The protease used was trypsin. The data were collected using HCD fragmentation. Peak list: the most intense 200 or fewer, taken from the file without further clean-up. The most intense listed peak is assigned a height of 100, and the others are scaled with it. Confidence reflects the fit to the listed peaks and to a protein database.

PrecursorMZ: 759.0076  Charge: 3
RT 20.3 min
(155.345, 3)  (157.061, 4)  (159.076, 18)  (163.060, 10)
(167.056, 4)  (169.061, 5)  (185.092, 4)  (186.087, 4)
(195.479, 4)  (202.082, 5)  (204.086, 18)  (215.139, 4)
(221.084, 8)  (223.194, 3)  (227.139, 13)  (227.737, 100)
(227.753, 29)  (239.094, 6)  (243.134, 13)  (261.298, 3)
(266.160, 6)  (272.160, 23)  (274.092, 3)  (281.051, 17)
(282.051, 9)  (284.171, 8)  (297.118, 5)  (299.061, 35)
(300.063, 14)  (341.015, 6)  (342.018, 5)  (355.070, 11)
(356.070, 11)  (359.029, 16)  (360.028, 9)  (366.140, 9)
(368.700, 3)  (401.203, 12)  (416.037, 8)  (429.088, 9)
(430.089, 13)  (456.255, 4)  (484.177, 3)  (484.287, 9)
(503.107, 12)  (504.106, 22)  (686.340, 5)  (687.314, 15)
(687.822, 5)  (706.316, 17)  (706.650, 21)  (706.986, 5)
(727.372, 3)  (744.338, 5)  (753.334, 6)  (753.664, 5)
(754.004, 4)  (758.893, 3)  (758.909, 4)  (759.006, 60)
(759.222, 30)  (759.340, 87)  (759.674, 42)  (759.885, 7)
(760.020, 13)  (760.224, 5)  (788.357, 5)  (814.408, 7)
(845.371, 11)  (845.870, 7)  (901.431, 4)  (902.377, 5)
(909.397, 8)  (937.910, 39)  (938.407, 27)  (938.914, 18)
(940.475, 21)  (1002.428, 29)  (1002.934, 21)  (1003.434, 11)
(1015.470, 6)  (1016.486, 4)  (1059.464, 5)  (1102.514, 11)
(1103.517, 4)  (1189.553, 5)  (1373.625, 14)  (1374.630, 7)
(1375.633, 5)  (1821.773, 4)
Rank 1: SALEGQDSNPSSSNSSQDSLHK
Confidence: 98%
Mods: none; Molecular formula: C89H143N29O41; Monoisotopic mass: 2273.9996 Da; Mass error: +0.6 ppm; Bonds covered: 15 of 21; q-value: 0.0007; Observed mass: 2274.001 Da
Marked peaks: 759.340 -> precursor^3+i | 759.006 -> precursor^3 | 759.674 -> precursor^3+2i | 937.910 -> y18^2 | 1002.428 -> y19^2 | 938.407 -> y18^2+i | 272.160 -> b3 | 1002.934 -> y19^2+i | 706.650 -> y20^3+i | 938.914 -> y18^2+2i | 159.076 -> b2 | 706.316 -> y20^3 | 687.314 -> y13^2 | 1373.625 -> y13 | 401.203 -> b4 | 845.371 -> y16^2 | 1102.514 -> y10 | 1003.434 -> y19^2+2i | 484.287 -> y4 | 909.397 -> y17^2 | 284.171 -> y2 | 814.408 -> y7 | 845.870 -> y16^2+i | 1374.630 -> y13+i | 753.334 -> precursor-NH3^3 | 1015.470 -> y9 | 266.160 -> y2-H2O | 753.664 -> precursor-NH3^3+i | 687.822 -> y13^2+i | 902.377 -> b9 | 744.338 -> y14^2 | 1189.553 -> y11 | 1375.633 -> y13+2i | 706.986 -> y20^3+2i | 754.004 -> precursor-NH3^3+2i | 901.431 -> y8 | 1103.517 -> y10+i | 727.372 -> y6